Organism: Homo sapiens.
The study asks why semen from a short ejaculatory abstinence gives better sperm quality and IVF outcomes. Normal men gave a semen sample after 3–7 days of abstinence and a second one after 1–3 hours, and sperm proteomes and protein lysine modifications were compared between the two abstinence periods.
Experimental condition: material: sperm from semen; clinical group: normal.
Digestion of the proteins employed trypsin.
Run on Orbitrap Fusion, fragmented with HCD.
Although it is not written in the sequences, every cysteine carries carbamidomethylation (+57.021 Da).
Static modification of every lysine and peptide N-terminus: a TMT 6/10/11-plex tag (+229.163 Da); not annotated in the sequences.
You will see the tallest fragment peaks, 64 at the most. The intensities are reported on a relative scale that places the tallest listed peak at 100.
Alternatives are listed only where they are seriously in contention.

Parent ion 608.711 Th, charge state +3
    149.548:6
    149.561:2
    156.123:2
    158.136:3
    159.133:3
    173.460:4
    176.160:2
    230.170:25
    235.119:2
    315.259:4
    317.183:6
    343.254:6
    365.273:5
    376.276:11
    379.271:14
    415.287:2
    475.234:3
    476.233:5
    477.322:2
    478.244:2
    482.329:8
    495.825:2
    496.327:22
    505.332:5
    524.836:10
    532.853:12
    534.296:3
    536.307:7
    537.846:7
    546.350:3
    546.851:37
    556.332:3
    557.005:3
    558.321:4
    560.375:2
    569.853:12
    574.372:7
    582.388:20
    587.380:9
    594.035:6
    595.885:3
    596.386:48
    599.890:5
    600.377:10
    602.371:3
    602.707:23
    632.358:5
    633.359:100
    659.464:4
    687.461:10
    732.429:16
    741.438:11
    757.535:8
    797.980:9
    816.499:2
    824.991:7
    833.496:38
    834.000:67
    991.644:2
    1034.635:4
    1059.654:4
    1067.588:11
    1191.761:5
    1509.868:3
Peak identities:
intact tag: 230.17
PH internal: 235.12
a1: 315.26
y3++: 317.18
b1: 343.25
y1: 376.28
b3++: 379.27
GK internal: 415.29
b5++: 496.33
y7++: 534.30
y2: 536.31
b6-H2O++: 537.85
b6++: 546.85
b7-H2O++: 587.38
b7++: 596.39
p-H2O+++: 602.71
y3: 633.36
y4: 732.43
y9++: 741.44
b3: 757.54
b5: 991.64
y7: 1067.59
b7: 1191.76
Ranking:
1. IGKPHTVPCK (0.99)
Elemental formula: C74[13C]12H145N18[15N]3O19S
Monoisotopic mass: 1823.1060 Da
Share of listed intensity explained: 55%
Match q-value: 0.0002
Protein's organism: Homo sapiens